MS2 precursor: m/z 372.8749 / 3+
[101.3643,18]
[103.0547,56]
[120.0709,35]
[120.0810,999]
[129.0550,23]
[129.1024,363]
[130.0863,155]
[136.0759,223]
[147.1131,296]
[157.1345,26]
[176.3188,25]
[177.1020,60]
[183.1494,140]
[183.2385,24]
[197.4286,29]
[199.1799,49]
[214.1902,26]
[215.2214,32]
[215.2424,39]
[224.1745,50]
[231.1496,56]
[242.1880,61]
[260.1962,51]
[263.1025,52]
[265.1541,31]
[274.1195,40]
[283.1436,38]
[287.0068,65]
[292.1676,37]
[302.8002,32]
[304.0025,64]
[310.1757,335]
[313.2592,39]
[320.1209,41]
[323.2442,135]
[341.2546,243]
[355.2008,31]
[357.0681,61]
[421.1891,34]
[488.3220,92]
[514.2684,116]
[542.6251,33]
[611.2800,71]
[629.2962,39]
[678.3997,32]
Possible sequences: {"KLVFDGFYK": "99%"}
Modified residues: none; Formula: C56H81N11O13; Calculated mass: 1115.6015 Da; Matched intensity: 74%; Organism: Helicobacter cinaedi; Neutral mass: 1115.603 Da
Ions assigned:
imm(F) 120.0810
y(1)-H2O 129.1024
y(1)-NH3 130.0863
imm(Y) 136.0759
y(1) 147.1131
a(2) 214.1902
b(2)-H2O 224.1745
b(2) 242.1880
internal FD 263.1025
y(2)-H2O 292.1676
y(2) 310.1757
a(3) 313.2592
b(3)-H2O 323.2442
b(3) 341.2546
b(4) 488.3220
y(4) 514.2684
y(5)-H2O 611.2800
y(5) 629.2962

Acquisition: The analysed material came from Helicobacter cinaedi CCUG 18818 = ATCC BAA-847. Conditions of this sample: strain: ATCC BAA-847. Digest: trypsin. Data acquired on Q Exactive HF.